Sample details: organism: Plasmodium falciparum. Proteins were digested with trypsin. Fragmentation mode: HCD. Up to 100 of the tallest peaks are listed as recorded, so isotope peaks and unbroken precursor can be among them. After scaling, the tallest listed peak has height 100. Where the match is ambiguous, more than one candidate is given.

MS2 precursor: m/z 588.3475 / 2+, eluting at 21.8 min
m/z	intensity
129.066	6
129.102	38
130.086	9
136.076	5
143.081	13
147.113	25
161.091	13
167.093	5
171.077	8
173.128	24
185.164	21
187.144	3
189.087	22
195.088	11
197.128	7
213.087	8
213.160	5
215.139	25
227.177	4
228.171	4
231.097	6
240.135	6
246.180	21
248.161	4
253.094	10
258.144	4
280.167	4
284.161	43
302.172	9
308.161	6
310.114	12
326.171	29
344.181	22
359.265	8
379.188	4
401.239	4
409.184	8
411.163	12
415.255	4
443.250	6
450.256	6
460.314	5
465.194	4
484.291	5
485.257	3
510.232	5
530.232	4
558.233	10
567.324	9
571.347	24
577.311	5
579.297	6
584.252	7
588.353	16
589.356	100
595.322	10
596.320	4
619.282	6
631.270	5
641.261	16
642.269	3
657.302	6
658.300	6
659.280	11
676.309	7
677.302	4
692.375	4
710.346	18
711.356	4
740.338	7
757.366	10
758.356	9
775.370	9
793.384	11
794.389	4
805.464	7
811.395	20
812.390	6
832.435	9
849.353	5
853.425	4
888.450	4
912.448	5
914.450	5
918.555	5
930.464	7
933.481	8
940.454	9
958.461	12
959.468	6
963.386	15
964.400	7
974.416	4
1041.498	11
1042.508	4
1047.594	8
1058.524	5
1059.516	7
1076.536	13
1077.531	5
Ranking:
1) KEIILETTTK: 90%
Modified residues: none | Chemical formula: C52H94N12O18 | Calculated monoisotopic mass: 1174.6809 Da | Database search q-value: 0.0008 | Precursor neutral mass: 1174.680 Da
Ion assignments: y1-18 129.102, y1-17 130.086, y1 147.113, b2-18 240.135, y2 248.161, b2 258.144, y4 450.256, y5 579.297, y6 692.375, y7 805.464, y8 918.555, y9 1047.594